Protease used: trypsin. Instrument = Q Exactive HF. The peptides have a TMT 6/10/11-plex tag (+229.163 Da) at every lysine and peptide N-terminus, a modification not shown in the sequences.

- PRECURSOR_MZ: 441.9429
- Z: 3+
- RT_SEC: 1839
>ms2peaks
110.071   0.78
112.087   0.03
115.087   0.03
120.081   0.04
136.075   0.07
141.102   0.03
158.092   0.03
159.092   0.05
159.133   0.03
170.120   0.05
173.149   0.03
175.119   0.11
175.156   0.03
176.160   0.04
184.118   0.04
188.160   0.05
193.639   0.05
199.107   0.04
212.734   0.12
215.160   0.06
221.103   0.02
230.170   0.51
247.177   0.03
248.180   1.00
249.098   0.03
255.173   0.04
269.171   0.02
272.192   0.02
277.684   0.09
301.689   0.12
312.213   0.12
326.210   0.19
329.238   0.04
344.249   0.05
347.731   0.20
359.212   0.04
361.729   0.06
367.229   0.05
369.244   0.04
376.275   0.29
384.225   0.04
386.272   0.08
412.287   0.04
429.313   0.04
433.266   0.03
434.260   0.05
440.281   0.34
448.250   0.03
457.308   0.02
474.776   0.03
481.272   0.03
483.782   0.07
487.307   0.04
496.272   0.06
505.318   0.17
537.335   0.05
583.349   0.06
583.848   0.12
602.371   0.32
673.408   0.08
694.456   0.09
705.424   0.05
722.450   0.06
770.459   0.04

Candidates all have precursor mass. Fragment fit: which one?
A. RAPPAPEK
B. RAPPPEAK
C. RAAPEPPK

(A)

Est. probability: 99%
Assigned peaks:
ion	m/z
imm. R-NH3	112.09
b(1)²⁺	193.64
tag ion	230.17
b(3)-NH3²⁺	269.17
b(3)²⁺	277.68
y(3)²⁺	301.69
b(4)²⁺	326.21
b(5)²⁺	361.73
y(1)	376.28
b(1)	386.27
a(2)	429.31
y(6)²⁺	434.26
b(2)-NH3	440.28
b(2)	457.31
b(7)²⁺	474.78
y(2)-H2O	487.31
y(2)	505.32
b(3)-NH3	537.34
y(3)	602.37
y(4)	673.41
a(5)	694.46
b(5)-NH3	705.42
b(5)	722.45
y(5)	770.46